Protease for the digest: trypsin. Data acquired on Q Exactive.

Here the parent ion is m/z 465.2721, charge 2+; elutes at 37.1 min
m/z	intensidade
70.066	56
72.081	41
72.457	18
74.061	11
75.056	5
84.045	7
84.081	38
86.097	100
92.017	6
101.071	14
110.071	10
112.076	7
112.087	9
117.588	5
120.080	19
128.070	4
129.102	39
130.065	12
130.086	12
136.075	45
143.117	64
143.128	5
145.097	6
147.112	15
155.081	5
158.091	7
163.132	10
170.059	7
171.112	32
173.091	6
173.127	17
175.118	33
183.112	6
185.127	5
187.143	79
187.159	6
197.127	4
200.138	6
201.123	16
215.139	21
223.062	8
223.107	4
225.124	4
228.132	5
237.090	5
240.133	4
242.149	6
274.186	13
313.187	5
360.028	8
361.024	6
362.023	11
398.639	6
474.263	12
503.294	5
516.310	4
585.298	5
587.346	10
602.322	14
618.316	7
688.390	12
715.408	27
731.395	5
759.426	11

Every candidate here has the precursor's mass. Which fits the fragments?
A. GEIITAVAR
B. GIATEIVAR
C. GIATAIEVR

Candidate C: GIATAIEVR.

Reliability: 90%
Fragment ions: 86.097 = imm L/I | 143.117 = a2 | 72.081 = imm V | 175.118 = y1 | 171.112 = b2 | 274.186 = y2 | 688.390 = y6 | 759.426 = y7 | 74.061 = imm T | 587.346 = y5 | 112.087 = imm R-NH3 | 158.091 = y1-NH3 | 84.045 = imm E-H2O | 242.149 = b3 | 516.310 = y4